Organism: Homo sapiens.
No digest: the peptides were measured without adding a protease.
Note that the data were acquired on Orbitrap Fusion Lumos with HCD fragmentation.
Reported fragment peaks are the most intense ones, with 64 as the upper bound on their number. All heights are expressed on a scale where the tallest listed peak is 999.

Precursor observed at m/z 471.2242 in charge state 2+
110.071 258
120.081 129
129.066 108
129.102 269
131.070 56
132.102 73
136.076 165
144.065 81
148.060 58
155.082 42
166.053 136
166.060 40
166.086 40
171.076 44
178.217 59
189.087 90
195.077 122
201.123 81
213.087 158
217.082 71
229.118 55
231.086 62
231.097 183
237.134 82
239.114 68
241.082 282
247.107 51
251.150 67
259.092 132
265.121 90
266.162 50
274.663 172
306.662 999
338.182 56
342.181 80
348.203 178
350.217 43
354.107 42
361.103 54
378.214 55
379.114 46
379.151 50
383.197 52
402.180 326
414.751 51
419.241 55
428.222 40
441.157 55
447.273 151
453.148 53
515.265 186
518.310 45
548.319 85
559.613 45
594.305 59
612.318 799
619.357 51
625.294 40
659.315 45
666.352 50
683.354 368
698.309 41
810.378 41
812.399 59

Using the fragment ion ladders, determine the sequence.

Neutral precursor mass: 940.434 Da, from m/z 471.2242 at charge 2+.

We read the y series from the C-terminus, starting from water plus a proton (19.018):
y1 166.053: +147.035 = M(+15.99)
y2 265.121: +99.068 = V
y3 402.180: +137.059 = H
y4 515.265: +113.085 = L/I
y5 612.318: +97.053 = P
y6 683.354: +71.036 = A
y7 812.399: +129.045 = E
Last y -> MH+ (whole peptide): 129.04 = E

For the matched peptide, EEAPLHVM[Oxidation], the calculated mass is 940.432 Da. The masses do not tell L from I, so that choice is not read from the ladders.

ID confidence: firm, 99%
Assignments: 166.053 = y1; 265.121 = y2; 402.180 = y3; 515.265 = y4; 612.318 = y5; 306.662 = y5++; 683.354 = y6; 342.181 = y6++; 812.399 = y7; 259.092 = b2; 201.123 = y2-CH4SO; 338.182 = y3-CH4SO; 548.319 = y5-CH4SO; 274.663 = y5-CH4SO++; 619.357 = y6-CH4SO; 241.082 = b2-H2O; 659.315 = b6-H2O; 231.097 = a2; 237.134 = internal HV; 251.150 = internal LH; 348.203 = internal PLH; 350.217 = internal LHV; 419.241 = internal APLH; 447.273 = internal PLHV; 110.071 = immonium H